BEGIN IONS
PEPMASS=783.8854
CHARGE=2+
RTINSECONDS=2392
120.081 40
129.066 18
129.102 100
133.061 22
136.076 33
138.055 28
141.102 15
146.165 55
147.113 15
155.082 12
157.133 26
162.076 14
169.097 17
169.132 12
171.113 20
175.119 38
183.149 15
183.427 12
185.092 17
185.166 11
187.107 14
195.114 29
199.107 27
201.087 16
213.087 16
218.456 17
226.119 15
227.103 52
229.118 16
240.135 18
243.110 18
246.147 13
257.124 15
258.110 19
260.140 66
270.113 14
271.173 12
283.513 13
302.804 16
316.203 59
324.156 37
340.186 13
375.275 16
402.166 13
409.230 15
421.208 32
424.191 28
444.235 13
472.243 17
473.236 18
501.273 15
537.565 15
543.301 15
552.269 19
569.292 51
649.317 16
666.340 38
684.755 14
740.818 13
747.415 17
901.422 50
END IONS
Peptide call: KLENGETEPPPELN (good, 90%)
Mods: none; Calculated monoisotopic mass: 1565.7573 Da; Explained intensity: 17%; Bonds covered: 5 of 13; Neutral mass: 1565.756 Da
Explained peaks: 133.06 (y1), 229.12 (y2-NH3), 246.15 (y2), 472.24 (y4), 552.27 (y5-NH3), 569.29 (y5), 649.32 (y6-NH3), 666.34 (y6), 901.42 (b8)

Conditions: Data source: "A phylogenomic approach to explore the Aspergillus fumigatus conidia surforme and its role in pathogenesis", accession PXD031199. Conditions of this sample: material: conidial surface peptides (trypsin shaving); medium: potato dextrose agar. Digestion of the proteins employed trypsin. Spectra from Q Exactive HF.